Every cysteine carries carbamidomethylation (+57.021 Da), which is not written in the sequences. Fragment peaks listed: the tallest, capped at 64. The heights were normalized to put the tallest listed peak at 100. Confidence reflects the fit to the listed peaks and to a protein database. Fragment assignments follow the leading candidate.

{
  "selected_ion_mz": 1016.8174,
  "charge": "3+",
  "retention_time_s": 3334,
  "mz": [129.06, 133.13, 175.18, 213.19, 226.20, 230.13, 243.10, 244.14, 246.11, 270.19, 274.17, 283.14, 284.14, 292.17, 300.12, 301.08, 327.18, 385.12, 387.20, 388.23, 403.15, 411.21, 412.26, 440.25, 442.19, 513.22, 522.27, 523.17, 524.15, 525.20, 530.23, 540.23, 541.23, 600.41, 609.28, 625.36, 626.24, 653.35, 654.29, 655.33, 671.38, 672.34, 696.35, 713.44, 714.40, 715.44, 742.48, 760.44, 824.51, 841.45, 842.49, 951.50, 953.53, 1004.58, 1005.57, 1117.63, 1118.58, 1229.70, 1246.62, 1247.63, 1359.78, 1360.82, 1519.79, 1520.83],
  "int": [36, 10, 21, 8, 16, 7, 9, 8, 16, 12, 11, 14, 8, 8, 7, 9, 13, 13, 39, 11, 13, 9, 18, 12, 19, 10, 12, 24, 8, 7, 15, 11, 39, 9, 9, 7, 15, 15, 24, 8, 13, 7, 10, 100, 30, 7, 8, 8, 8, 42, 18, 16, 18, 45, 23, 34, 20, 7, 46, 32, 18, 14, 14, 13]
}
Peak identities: 175.18 [y1] | 274.17 [y2] | 387.20 [y3] | 713.44 [y6] | 841.45 [y7] | 1004.58 [y8] | 1117.63 [y9] | 1246.62 [y10] | 1359.78 [y11] | 1519.79 [y12] | 760.44 [y12²⁺] | 301.08 [b3] | 671.38 [b6] | 600.41 [b12²⁺] | 696.35 [y6-NH3] | 824.51 [y7-NH3] | 1229.70 [y10-NH3] | 283.14 [b3-H2O] | 411.21 [b4-H2O] | 540.23 [b5-H2O] | 541.23 [b5-NH3] | 653.35 [b6-H2O] | 654.29 [b6-NH3] | 530.23 [a5] | 412.26 [b4-NH3 or y7-H2O²⁺] | 388.23 [y3 isotope] | 655.33 [b6-NH3 isotope] | 714.40 [y6 isotope] | 842.49 [y7 isotope] | 1005.57 [y8 isotope] | 1118.58 [y9 isotope] | 1247.63 [y10 isotope] | 1360.82 [y11 isotope] | 1520.83 [y12 isotope]
Plausible peptides:
- QGDKEIGPDGDSCAVCIELYKPNDLVR (99%)
Modified residues: only the fixed ones
Chemical formula: C128H206N36O46S2
Theoretical neutral mass: 3047.4328 Da
Precursor error: -0.8 ppm
Bond coverage: 13 of 26
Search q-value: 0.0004
Organism: Homo sapiens
Precursor neutral mass: 3047.430 Da
Order not fixed by the main ion series: Q1-D3, K4-I6, G7-S12, C13-V15, P22-D24

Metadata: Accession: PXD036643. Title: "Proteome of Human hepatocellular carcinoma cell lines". Species of origin: Homo sapiens. Proteomic profiling of nine commonly used hepatocellular carcinoma cell lines, with each cell line's digest fractionated by high-pH reversed-phase chromatography into six fractions and analysed by data-dependent LC-MS/MS. The aim is a proteome overview of the cell lines and a spectral library for DIA quantification. The runs here are the six fractions of one replicate of the HCCLM3 cell line. The proteins were cleaved with trypsin. Fragmentation by HCD; spectra measured on Q Exactive HF. Fragment m/z values are accurate only to about 0.5.